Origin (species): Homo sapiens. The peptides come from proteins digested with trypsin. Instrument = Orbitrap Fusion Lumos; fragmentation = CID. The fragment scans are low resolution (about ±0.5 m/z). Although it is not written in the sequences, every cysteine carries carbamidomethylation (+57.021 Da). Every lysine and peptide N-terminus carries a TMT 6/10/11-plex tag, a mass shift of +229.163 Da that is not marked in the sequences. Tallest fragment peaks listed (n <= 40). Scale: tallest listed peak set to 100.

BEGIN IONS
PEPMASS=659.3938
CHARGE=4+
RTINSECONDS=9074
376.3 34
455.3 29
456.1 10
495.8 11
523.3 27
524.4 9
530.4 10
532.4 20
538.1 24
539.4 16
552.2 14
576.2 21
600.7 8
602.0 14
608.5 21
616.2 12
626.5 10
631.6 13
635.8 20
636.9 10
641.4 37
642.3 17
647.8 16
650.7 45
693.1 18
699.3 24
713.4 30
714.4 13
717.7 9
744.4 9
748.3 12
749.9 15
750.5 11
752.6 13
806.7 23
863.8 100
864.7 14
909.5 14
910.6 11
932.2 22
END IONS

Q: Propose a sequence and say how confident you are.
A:
* VAHILNISPPLNLNPVW[Trp->Kynurenin]FK - 90%

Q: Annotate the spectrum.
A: y1 = 376.3 | y2 = 523.3 | y3 = 713.4 | y5 = 909.5 | y5^2 = 455.3 | b7^2 = 495.8 | b8^2 = 539.4 | b11^2 = 693.1 | b12^2 = 749.9 | b13^2 = 806.7 | b14^2 = 863.8 | y2 iso1 = 524.4 | y3 iso1 = 714.4

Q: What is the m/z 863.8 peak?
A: What appears at m/z 863.8 is b14^2, namely the first 14 residues (VAHILNISPPLNLN), charge 2+.

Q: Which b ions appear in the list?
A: b7, b8, b11, b12, b13 and b14.

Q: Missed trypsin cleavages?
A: The peptide contains none.